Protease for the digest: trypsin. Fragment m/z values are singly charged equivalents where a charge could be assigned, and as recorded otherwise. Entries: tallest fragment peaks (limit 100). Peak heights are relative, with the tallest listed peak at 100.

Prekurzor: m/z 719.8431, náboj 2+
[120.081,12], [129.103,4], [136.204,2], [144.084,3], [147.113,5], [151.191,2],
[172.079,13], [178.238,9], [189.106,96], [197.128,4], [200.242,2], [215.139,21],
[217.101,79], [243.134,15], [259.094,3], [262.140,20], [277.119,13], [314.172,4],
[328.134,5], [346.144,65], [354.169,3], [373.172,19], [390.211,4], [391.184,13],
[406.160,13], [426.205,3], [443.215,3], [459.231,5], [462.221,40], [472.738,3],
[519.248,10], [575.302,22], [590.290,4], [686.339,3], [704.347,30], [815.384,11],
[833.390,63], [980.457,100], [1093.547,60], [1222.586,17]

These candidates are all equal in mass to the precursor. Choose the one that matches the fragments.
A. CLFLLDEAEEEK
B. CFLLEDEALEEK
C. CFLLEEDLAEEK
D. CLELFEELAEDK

D (CLELFEELAEDK). b and y ions matched: 3 for A, 2 for B, 3 for C and 13 for D.

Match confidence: 0.99
Annotated peaks:
F immonium 120.08
y1-H2O 129.10
y1 147.11
a2 189.11
LE-CO internal 215.14
b2 217.10
LE internal 243.13
EE internal 259.09
y2 262.14
FE internal 277.12
ELA internal 314.17
b3-H2O 328.13
b3 346.14
y3-H2O 373.17
y3 391.18
FEE internal 406.16
EELA internal 443.22
b4 459.23
y4 462.22
ELFE internal 519.25
y5 575.30
y6-H2O 686.34
y6 704.35
y7-H2O 815.38
y7 833.39
y8 980.46
y9 1093.55
y10 1222.59